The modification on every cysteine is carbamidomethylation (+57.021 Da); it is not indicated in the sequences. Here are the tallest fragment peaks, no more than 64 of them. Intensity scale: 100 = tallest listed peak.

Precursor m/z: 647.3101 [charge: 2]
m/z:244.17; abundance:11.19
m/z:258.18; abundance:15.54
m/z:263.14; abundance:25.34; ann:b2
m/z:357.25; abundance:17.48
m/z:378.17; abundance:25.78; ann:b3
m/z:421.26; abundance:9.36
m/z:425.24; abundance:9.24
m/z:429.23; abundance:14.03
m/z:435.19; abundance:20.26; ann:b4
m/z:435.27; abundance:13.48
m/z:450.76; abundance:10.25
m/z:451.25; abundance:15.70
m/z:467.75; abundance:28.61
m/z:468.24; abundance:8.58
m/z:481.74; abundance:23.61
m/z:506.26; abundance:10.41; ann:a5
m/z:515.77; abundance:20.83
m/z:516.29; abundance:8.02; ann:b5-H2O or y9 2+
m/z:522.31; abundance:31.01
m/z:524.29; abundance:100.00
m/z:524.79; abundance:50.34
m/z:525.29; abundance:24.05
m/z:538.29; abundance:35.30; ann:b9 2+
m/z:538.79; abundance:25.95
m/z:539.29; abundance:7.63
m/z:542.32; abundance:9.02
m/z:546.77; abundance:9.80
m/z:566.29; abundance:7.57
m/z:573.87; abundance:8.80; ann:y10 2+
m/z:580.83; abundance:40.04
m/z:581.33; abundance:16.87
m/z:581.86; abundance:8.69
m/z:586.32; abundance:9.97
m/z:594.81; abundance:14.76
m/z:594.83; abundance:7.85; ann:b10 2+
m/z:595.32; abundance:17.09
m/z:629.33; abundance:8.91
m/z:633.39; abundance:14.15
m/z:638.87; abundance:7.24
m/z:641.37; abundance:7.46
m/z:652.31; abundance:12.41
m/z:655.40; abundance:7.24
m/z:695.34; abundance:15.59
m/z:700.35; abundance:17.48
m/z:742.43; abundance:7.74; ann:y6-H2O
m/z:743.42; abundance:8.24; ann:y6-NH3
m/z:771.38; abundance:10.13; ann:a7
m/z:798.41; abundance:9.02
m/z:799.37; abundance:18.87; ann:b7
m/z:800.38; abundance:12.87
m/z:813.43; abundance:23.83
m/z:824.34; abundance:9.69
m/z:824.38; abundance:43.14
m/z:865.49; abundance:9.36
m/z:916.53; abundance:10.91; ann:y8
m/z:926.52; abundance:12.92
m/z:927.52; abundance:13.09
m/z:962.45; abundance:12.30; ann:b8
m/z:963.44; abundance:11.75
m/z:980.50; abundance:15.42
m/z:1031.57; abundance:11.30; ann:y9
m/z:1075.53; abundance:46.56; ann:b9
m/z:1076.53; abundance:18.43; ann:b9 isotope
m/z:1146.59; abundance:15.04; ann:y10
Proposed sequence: FDDGVQHYLIS [99%]
Modified residues: none
Calculated monoisotopic mass: 1292.6037 Da
Error: +1.5 ppm
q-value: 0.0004
Protein: Mannan polymerase I complex VAN1 subunit (VAN1, P23642)
Precursor neutral mass: 1292.606 Da
Specificity: one end was not made by the enzyme
Residues whose order the peaks leave open: V5-H7

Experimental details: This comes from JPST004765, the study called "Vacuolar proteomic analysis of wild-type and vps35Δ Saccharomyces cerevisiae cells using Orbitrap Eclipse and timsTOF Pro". Sample: Saccharomyces cerevisiae. Label-free proteomics of vacuoles isolated from wild-type and vps35Δ (retromer-deficient) Saccharomyces cerevisiae BY4741 cells harvested at stationary phase. The aim is to identify retromer cargoes that accumulate on vacuoles when retromer fails and that promote vacuolar membrane curvature linked to lipid droplet degradation. The sample: strain: BY4741; material: isolated vacuoles; genotype: wild type; time: stationary phase. Digestion was done with trypsin. Fragments were measured at unit resolution, so match them within 0.5 m/z.